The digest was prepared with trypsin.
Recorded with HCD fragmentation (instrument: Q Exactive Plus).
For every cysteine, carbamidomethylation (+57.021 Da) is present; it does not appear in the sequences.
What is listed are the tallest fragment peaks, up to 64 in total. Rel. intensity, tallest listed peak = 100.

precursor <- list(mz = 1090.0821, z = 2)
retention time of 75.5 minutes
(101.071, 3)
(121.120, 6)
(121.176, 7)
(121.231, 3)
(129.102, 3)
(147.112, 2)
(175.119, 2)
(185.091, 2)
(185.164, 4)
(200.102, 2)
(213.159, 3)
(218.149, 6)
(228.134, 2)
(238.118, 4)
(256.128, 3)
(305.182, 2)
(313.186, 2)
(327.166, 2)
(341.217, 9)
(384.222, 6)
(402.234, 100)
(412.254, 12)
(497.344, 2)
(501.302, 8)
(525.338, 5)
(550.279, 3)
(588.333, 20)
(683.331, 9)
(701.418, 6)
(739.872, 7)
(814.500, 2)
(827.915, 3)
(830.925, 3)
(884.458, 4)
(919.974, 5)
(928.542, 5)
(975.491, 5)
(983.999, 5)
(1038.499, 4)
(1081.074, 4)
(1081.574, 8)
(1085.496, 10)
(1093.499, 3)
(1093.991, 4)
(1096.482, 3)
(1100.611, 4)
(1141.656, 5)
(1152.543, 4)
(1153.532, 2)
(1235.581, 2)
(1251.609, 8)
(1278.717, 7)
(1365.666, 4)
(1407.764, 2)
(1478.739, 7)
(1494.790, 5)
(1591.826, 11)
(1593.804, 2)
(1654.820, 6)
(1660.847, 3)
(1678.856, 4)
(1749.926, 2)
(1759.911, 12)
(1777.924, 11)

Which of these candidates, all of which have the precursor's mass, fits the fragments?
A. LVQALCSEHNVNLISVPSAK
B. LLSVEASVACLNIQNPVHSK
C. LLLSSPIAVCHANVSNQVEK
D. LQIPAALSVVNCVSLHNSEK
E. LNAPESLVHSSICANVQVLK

A

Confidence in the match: almost certain
Assigned peaks: immonium Q 101.071, y1-H2O 129.102, y1 147.112, internal PS 185.091, a2 185.164, internal QA 200.102, b2 213.159, y2 218.149, internal VQ 228.134, internal PSA-H2O 238.118, internal PSA 256.128, y3 305.182, internal QAL 313.186, b3 341.217, y4-H2O 384.222, y4 402.234, b4 412.254, a5 497.344, y5 501.302, b5 525.338, y6 588.333, b12 2+ 683.331, y7 701.418, b13 2+ 739.872, y8 814.500, y15 2+ 827.915, b15-H2O 2+ 830.925, y16 2+ 884.458, y17 2+ 919.974, y9 928.542, y18-NH3 2+ 975.491, y18 2+ 983.999, b9 1038.499, parent-H2O 2+ 1081.074, parent-NH3 2+ 1081.574, y11 1141.656, b10 1152.543, b11 1251.609, y12 1278.717, b12 1365.666, y13 1407.764, b13 1478.739, y14 1494.790, b14 1591.826, y15 1654.820, b15-H2O 1660.847, b15 1678.856, a16 1749.926, b16-H2O 1759.911, b16 1777.924